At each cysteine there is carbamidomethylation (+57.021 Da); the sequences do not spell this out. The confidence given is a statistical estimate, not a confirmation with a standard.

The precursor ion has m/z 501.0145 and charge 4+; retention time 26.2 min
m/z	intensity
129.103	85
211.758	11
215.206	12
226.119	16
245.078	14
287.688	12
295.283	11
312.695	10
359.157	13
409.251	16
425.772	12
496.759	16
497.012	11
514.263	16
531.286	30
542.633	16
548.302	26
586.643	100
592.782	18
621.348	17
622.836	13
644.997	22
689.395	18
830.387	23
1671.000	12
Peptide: DKDERLPQSDKDKRITG
Reliability: highly likely, 90%
Theoretical neutral mass: 2000.0287 Da
Matched intensity: 53%
Bonds covered: 6 of 16
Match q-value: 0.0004
Neutral mass: 2000.029 Da
Order taken from the database: D1-K2, E4-L6, P7-D10, K13-G17
Ion assignments:
129.103	85	unassigned
211.758	11	unassigned
215.206	12	unassigned
226.119	16	b2-H2O
245.078	14	int. DE
287.688	12	y5 2+
295.283	11	unassigned
312.695	10	unassigned
359.157	13	b3
409.251	16	y7 2+
425.772	12	unassigned
496.759	16	precursor-NH3 4+
497.012	11	precursor-NH3 4+ M+1
514.263	16	int. DERL
531.286	30	unassigned
542.633	16	unassigned
548.302	26	y14 3+
586.643	100	y15 3+
592.782	18	b10 2+
621.348	17	unassigned
622.836	13	y11 2+
644.997	22	unassigned
689.395	18	y6
830.387	23	unassigned
1671.000	12	unassigned

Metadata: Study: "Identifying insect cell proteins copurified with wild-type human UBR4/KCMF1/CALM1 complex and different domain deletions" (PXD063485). The specimen is from Trichoplusia ni. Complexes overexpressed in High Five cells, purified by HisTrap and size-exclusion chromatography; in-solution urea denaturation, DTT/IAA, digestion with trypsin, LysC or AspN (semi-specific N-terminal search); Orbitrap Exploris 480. Recorded for this sample: strain: High Five cells; material: purified recombinant human UBR4/KCMF1/CALM1 complex with copurified insect proteins; extract: HisTrap affinity and size-exclusion purification. Enzyme used for proteolysis: Asp-N. Instrument: Orbitrap Exploris 480, HCD.